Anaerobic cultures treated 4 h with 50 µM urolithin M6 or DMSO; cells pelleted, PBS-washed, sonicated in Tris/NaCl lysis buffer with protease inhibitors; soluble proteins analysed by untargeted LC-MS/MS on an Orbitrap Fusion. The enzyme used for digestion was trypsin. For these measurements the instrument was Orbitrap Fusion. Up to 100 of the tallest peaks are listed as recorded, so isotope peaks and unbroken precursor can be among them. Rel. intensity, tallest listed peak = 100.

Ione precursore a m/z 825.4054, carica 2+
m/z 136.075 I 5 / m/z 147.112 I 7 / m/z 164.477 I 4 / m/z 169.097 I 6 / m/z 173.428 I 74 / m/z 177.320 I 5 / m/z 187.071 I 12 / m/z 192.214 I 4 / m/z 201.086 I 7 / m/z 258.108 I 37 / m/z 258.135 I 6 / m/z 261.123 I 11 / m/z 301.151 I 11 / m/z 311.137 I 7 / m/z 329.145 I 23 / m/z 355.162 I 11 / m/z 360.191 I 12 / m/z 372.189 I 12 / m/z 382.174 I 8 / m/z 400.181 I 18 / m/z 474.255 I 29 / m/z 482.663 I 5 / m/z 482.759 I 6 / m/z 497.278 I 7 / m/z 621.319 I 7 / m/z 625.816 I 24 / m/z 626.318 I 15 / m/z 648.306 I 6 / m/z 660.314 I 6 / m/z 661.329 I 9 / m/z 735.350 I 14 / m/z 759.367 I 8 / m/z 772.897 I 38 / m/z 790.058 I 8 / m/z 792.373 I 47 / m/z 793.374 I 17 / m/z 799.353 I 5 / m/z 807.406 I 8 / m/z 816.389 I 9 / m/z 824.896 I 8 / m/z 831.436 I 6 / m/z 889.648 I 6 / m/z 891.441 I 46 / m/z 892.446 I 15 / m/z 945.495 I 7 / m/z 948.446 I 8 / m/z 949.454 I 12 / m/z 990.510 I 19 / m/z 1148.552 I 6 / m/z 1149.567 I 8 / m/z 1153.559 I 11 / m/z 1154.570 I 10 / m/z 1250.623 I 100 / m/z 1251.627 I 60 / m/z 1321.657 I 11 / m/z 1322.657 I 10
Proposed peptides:
#1 AAGEAPYVVGSVESGEK | 99%
Theoretical neutral mass: 1648.7944 Da | Mass error: +1.1 ppm | Intensity explained: 69% | Bond coverage: 8 of 16 | Protein: Phosphoribosylformylglycinamidine cyclo-ligase (purM, A0ABV2FZA7) | Position in protein: 323-339 | Order not fixed by the main ion series: A1-E4, S11-E16
Peak identities: [(147.112, "y1+"), (735.350, "y7+"), (792.373, "y8+"), (891.441, "y9+"), (990.510, "y10+"), (1153.559, "y11+"), (1250.623, "y12+"), (625.816, "y12++"), (1321.657, "y13+"), (661.329, "y13++"), (329.145, "b4+"), (400.181, "b5+"), (759.367, "b8+"), (311.137, "b4-H2O+"), (382.174, "b5-H2O+"), (301.151, "a4+"), (372.189, "a5+"), (816.389, "p-H2O++"), (169.097, "int(AP)"), (187.071, "int(GE)"), (201.086, "int(EA)"), (258.108, "int(AGE)"), (261.123, "int(PY)"), (355.162, "int(GEAP)"), (360.191, "int(PYV)"), (136.075, "imm(Y)"), (626.318, "y12++ M+1"), (793.374, "y8+ M+1"), (892.446, "y9+ M+1"), (1154.570, "y11+ M+1"), (1251.627, "y12+ M+1"), (1322.657, "y13+ M+1")]